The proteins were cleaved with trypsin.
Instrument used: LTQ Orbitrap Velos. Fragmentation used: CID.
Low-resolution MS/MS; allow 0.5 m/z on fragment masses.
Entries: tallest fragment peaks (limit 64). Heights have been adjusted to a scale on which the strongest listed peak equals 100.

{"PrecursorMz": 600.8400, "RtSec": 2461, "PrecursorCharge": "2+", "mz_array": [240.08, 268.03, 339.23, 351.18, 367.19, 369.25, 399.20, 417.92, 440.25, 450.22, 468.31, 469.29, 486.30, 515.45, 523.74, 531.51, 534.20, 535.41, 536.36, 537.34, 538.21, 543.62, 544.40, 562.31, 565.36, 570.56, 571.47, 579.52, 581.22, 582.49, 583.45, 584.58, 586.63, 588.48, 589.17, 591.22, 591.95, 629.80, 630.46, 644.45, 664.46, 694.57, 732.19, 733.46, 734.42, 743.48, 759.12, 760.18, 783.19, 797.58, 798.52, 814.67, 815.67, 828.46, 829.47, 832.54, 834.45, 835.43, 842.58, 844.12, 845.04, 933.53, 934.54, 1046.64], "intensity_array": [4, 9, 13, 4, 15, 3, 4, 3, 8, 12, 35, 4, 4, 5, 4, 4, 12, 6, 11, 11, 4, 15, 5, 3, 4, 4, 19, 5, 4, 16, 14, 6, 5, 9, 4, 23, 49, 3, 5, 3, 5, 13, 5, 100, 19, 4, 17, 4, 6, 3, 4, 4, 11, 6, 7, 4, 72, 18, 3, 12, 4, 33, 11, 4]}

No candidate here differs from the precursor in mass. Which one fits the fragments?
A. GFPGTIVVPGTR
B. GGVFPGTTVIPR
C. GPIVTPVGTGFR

Option: C; peptide: GPIVTPVGTGFR. Matched b and y ions per candidate: 2 for A, 3 for B and 12 for C.

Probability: 0.99
Ions assigned:
537.34 y5
733.46 y7
834.45 y8
933.53 y9
1046.64 y10
268.03 b3
468.31 b5
565.36 b6
664.46 b7
450.22 b5-H2O
339.23 a4
440.25 a5
367.19 b4 or y7++
591.95 precursor-H2O++
469.29 b5 iso1
538.21 y5 iso1
734.42 y7 iso1
835.43 y8 iso1
934.54 y9 iso1